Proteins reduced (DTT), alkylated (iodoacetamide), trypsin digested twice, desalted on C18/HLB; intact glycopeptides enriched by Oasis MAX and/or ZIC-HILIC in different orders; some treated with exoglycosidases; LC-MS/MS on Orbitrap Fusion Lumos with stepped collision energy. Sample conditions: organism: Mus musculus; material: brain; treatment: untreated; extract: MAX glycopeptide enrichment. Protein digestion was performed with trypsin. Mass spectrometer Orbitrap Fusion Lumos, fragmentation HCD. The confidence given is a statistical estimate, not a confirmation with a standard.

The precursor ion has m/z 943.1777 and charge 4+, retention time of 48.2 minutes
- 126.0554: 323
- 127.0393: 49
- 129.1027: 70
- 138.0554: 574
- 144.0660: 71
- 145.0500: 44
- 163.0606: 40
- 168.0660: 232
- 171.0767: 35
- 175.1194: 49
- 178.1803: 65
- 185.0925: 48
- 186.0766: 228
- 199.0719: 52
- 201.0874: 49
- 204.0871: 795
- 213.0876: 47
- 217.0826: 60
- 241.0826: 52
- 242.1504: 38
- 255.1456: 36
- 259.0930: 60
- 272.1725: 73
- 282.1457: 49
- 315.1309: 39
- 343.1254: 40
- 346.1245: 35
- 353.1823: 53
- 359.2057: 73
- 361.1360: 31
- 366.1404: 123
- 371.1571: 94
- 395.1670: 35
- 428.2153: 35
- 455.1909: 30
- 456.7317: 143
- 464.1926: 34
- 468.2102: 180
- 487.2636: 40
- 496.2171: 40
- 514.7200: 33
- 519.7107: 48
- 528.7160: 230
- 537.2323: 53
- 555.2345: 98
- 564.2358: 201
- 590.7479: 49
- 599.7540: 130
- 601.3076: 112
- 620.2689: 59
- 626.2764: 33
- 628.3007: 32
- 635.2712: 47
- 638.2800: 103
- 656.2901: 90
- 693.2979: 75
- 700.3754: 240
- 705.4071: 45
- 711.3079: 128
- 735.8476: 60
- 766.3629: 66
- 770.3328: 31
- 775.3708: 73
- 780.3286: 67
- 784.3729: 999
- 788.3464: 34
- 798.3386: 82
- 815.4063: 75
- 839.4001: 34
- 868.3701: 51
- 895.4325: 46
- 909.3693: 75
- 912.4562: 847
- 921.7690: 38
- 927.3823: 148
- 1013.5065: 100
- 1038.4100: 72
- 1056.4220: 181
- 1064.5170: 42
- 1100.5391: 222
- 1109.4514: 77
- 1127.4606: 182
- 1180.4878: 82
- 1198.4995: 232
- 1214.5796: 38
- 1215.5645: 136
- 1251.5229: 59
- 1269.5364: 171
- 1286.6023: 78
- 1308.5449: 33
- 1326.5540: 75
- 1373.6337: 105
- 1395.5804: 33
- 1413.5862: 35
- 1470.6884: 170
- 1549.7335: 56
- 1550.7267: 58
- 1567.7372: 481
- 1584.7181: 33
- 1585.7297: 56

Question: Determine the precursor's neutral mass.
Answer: 3768.682 Da, which is the difference m/z − 1.00728 multiplied by 4.

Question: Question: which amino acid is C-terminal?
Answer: Residue: arginine (R).

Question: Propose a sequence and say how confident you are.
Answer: EGAHTSGASEEAAAGSSESGSTLQPPSADSTPDVNQSPR - firm, 99%

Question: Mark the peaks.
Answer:
* 175.1194 = y1+
* 185.0925 = internal PS
* 199.0719 = internal SE-H2O
* 201.0874 = internal EA
* 213.0876 = internal PD
* 217.0826 = internal SE
* 241.0826 = internal EE-H2O
* 242.1504 = internal LQ
* 255.1456 = y2-NH3+
* 259.0930 = internal EE
* 272.1725 = y2+
* 282.1457 = internal PPS
* 346.1245 = internal SEE
* 353.1823 = internal PPSA
* 359.2057 = y3+
* 361.1360 = internal GSSE
* 371.1571 = internal PSAD
* 395.1670 = b4+
* 455.1909 = b10-H2O++
* 456.7317 = y8++
* 464.1926 = b10++
* 468.2102 = internal PPSAD
* 487.2636 = y4+
* 496.2171 = b5+
* 519.7107 = b11-H2O++
* 528.7160 = b11++
* 555.2345 = b12-H2O++
* 564.2358 = b12++
* 590.7479 = b13-H2O++
* 599.7540 = b13++
* 601.3076 = y5+
* 635.2712 = b14++
* 693.2979 = b8-H2O+
* 700.3754 = y6+
* 711.3079 = b8+
* 735.8476 = y14++
* 775.3708 = y15-H2O++
* 780.3286 = b9-H2O+
* 784.3729 = y15++
* 798.3386 = b9+
* 815.4063 = y7+
* 839.4001 = y16-H2O++
* 895.4325 = y8-NH3+
* 909.3693 = b10-H2O+
* 912.4562 = y8+
* 927.3823 = b10+
* 1013.5065 = y9+
* 1038.4100 = b11-H2O+
* 1056.4220 = b11+
* 1100.5391 = y10+
* 1109.4514 = b12-H2O+
* 1127.4606 = b12+
* 1180.4878 = b13-H2O+
* 1198.4995 = b13+
* 1215.5645 = y11+
* 1251.5229 = b14-H2O+
* 1269.5364 = b14+
* 1286.6023 = y12+
* 1308.5449 = b15-H2O+
* 1326.5540 = b15+
* 1373.6337 = y13+
* 1395.5804 = b16-H2O+
* 1413.5862 = b16+
* 1470.6884 = y14+
* 1549.7335 = y15-H2O+
* 1550.7267 = y15-H2O+ iso1
* 1567.7372 = y15+

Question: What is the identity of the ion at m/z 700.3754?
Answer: The identity of the m/z 700.3754 peak is y6+: the last 6 residues (VNQSPR), charge 1+.

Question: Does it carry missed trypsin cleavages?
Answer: No site was missed.

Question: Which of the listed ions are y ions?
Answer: y1, y2, y3, y4, y5, y6, y7, y8, y9, y10, y11, y12, y13, y14 and y15.